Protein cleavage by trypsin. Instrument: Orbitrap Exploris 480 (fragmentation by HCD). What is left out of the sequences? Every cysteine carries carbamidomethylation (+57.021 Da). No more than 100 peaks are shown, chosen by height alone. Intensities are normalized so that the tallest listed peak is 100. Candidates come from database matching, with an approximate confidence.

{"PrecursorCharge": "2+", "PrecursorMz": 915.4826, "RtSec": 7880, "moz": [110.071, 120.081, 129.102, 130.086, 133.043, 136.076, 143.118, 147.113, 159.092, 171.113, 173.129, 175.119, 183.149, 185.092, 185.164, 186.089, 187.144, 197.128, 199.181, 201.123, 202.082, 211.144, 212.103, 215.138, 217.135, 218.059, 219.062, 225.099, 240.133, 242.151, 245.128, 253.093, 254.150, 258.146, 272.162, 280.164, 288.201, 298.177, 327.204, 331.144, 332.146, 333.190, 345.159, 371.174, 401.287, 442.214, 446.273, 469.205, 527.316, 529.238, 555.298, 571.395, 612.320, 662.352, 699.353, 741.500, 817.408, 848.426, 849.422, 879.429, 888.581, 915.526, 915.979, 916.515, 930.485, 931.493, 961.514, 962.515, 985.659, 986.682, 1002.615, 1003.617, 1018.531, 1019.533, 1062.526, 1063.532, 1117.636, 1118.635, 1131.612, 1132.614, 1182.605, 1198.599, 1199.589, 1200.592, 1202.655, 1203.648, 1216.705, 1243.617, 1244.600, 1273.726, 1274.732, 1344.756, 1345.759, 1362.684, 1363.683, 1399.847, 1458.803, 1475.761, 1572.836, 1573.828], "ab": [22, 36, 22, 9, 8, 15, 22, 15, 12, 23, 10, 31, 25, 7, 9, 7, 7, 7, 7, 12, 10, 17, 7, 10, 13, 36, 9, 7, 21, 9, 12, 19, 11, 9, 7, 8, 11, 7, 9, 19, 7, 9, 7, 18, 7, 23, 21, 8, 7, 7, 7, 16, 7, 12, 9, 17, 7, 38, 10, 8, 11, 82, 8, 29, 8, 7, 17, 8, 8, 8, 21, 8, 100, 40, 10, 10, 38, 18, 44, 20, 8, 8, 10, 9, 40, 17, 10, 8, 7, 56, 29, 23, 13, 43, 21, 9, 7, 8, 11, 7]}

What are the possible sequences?
GLSPLCAIGLWTDISAR [very strong]

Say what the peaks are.
175.119 [y1 +R], 333.190 [y3 +SA], 446.273 [y4 +I], 662.352 [y6 +TD], 848.426 [y7 +W], 961.514 [y8 +L], 1018.531 [y9 +G], 1131.612 [y10 +I], 1202.655 [y11 +A], 1362.684 [y12 +C], 1475.761 [y13 +L], 1572.836 [y14 +P], 171.113 [b2 +GL], 258.146 [b3 +S], 699.353 [b7], 240.133 [b3-H2O], 143.118 [a2], 242.151 [internal-AIG], 254.150 [internal-ISA-H2O], 272.162 [internal-ISA], 280.164 [internal-LSP-H2O], 298.177 [internal-LSP], 345.159 [internal-LCA], 371.174 [internal-PLC], 442.214 [internal-PLCA], 555.298 [internal-PLCAI], 612.320 [internal-PLCAIG], 133.043 [imm C(cam)], 159.092 [imm W], 962.515 [y8 13C], 1019.533 [y9 13C], 1132.614 [y10 13C], 1363.683 [y12 13C], 1573.828 [y14 13C]

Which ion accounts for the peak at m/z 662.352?
That peak, m/z 662.352, is y6: the last 6 residues (TDISAR), charge 1+.

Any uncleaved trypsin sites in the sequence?
The peptide contains none.